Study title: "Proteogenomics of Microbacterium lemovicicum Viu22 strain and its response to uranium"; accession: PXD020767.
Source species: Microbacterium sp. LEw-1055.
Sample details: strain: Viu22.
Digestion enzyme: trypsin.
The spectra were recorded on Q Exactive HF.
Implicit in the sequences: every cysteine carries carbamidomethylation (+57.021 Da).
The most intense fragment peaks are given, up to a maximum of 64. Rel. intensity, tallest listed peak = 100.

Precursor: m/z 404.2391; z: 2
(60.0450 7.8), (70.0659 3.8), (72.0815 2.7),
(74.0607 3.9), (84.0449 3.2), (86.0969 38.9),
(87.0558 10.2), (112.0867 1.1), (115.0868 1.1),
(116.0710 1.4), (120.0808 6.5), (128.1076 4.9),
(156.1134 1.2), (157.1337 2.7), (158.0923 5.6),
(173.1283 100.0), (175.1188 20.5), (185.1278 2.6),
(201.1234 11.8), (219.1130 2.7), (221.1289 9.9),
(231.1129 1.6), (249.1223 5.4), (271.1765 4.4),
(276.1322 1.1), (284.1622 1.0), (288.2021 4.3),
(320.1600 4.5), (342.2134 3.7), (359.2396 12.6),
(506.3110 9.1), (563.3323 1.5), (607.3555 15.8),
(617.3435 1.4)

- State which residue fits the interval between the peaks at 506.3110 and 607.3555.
  The step is 101.0445; threonine (T) has residue mass 101.0477 and matches it.

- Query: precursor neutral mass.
  M = (m/z − 1.00728) × 2 = 806.464 Da.

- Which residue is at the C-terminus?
  R, arginine.

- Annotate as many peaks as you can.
  y1 (175.1188), y2 (288.2021), y3 (359.2396), y4 (506.3110), y5 (607.3555), b2 (201.1234), y1-NH3 (158.0923), y2-NH3 (271.1765), y3-NH3 (342.2134), b3-H2O (284.1622), a1 (60.0450), a2 (173.1283), internal AL-CO (157.1337), internal AL (185.1278), internal FA (219.1130), internal TF-CO (221.1289), internal TF-H2O (231.1129), internal TF (249.1223), internal TFA (320.1600), Imm-T (74.0607), Imm-L/I (86.0969), Imm-R-NH3 (112.0867), Imm-F (120.0808)

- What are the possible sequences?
  * SLTFALR - 99%

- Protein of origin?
  Phenylalanine--tRNA ligase beta subunit (pheT, A0A147F1Z4, Microbacterium testaceum), residues 796 to 802 (shared; other genes: 2).